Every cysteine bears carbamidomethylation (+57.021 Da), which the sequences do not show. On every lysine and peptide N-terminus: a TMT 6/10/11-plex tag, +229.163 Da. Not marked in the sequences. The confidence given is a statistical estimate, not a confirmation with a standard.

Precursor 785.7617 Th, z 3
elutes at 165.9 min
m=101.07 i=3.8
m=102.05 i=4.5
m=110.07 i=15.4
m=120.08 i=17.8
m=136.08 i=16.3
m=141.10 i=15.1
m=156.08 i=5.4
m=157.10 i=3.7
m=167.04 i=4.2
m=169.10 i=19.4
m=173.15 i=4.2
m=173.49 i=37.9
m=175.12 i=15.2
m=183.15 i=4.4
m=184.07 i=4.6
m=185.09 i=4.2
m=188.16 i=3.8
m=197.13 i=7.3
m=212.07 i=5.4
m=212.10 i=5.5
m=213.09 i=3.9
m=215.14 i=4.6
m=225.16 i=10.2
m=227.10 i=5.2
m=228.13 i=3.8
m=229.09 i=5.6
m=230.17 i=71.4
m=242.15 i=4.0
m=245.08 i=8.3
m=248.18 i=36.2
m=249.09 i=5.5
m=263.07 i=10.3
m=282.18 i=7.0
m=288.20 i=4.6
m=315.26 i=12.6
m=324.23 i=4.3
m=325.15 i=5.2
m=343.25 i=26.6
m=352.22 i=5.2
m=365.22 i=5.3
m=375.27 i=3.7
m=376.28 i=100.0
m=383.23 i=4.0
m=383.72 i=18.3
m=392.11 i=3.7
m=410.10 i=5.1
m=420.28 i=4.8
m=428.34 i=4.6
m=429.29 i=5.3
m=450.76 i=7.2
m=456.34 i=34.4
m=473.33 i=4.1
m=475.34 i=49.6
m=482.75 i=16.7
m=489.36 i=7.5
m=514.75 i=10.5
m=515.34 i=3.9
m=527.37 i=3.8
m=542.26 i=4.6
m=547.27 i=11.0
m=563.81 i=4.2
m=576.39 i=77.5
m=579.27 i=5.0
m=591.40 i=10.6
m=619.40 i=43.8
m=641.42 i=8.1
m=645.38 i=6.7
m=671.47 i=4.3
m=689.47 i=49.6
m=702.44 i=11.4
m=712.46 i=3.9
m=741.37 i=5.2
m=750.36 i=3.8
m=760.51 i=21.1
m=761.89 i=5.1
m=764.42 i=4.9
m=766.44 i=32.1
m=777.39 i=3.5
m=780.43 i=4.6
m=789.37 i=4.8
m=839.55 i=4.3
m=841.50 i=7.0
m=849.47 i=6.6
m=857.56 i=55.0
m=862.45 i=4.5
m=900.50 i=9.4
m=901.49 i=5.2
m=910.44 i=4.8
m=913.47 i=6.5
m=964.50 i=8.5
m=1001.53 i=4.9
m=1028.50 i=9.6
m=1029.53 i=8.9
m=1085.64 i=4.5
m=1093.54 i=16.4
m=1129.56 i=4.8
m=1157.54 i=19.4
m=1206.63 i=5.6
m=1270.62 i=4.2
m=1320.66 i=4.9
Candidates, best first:
- ILYM[+15.9949]M[+15.9949]DEINNPALTVK | 0.99
Mods: oxidation on M4 and oxidation on M5
Chemical formula: C99[13C]8H177N21[15N]2O31S2
Theoretical neutral mass: 2354.2631 Da
Share of listed intensity explained: 66%
Cleavages seen: 14 of 15
Neutral mass: 2354.263 Da
Residues whose order the peaks leave open: none
Peak annotations: imm E = 102.05, imm Y = 136.08, internal PA-CO = 141.10, internal PA = 169.10, internal LT-H2O = 197.13, internal NP = 212.10, internal LT = 215.14, internal IN = 228.13, internal NN = 229.09, tag ion = 230.17, internal DE = 245.08, internal M[+15.9949]D = 263.07, internal PAL = 282.18, a1+ = 315.26, b1+ = 343.25, y1+ = 376.28, internal PALT = 383.23, internal M[+15.9949]DE = 392.11, internal M[+15.9949]M[+15.9949]D = 410.10, y6-H2O++ = 420.28, a2+ = 428.34, y6++ = 429.29, b2+ = 456.34, y2+ = 475.34, y3+ = 576.39, a3+ = 591.40, b3+ = 619.40, y4-H2O+ = 671.47, y4+ = 689.47, b4-CH4SO+ = 702.44, y5+ = 760.51, b4+ = 766.44, y6-H2O+ = 839.55, b5-CH4SO+ = 849.47, y6+ = 857.56, b5+ = 913.47, b6-CH4SO+ = 964.50, b6+ = 1028.50, b7-CH4SO+ = 1093.54, b7+ = 1157.54, b8-CH4SO+ = 1206.63, b8+ = 1270.62, b9-CH4SO+ = 1320.66

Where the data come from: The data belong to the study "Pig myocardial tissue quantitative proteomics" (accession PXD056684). This one is from Sus scrofa domesticus. Experimental condition: strain: Large White; material: myocardial tissue. The protein sample was treated with trypsin for digestion. Instrument and fragmentation method: Orbitrap Fusion, HCD.